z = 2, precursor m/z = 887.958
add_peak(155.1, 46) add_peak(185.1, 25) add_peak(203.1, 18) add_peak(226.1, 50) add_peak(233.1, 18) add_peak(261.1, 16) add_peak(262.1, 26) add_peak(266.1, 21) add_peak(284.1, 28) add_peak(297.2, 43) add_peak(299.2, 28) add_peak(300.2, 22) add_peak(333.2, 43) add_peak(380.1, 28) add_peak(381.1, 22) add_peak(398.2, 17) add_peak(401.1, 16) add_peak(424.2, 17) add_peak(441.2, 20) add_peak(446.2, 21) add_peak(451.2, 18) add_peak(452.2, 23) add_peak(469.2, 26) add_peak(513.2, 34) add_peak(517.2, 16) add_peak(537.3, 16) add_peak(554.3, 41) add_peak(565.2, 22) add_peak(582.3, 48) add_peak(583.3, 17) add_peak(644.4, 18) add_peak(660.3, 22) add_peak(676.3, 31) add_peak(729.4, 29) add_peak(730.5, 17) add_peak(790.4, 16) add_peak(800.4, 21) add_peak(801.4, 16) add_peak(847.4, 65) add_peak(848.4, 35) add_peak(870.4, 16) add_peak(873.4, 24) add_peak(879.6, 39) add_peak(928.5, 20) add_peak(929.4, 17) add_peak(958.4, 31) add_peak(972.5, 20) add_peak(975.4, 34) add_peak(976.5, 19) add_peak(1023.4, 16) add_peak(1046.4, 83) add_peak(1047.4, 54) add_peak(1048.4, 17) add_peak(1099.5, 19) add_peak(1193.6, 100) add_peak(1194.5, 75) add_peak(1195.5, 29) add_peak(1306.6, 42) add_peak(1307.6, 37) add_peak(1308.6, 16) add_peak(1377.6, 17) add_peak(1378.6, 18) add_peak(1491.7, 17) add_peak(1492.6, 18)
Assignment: K[Label:13C(6)15N(2)]FNALFAQGNYSEAAK[Label:13C(6)15N(2)]
Reliability: 99%
Modifications: a heavy SILAC label on K1 and a heavy SILAC label on K16
Monoisotopic mass: 1773.9021 Da
Intensity explained: 71%
Protein: Clathrin heavy chain 1 (CLTC, Q00610)
Protein positions: 367-382
Taxon: Homo sapiens
Precursor neutral mass: 1773.901 Da
Order not shown by the fragments: K1-F2, S12-E13
Assigned peaks:
1193.6  y11
1046.4  y10
1194.5  y11 isotope
847.4  y8
1047.4  y10 isotope
226.1  y2
582.3  b5
155.1  y1
297.2  y3
1306.6  y12
554.3  a5
1307.6  y12 isotope
848.4  y8 isotope
513.2  y5
975.4  y9
676.3  y6
958.4  y9-NH3
729.4  b6
380.1  b3-H2O
284.1  b2
469.2  b4
452.2  b4-NH3
565.2  b5-NH3
266.1  b2-H2O
800.4  b7
928.5  b8
441.2  a4
1099.5  b10
976.5  y9 isotope
1378.6  y13 isotope
1492.6  y14 isotope
451.2  b4-H2O
1377.6  y13
583.3  b5 isotope
424.2  y8++
1491.7  y14
730.5  b6 isotope
398.2  b3
790.4  y7

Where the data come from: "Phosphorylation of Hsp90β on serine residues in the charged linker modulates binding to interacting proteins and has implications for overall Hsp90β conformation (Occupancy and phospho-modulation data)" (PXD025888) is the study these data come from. Source organism: Homo sapiens. Which instrument? Orbitrap Fusion. Fragment tolerance: 0.5 m/z.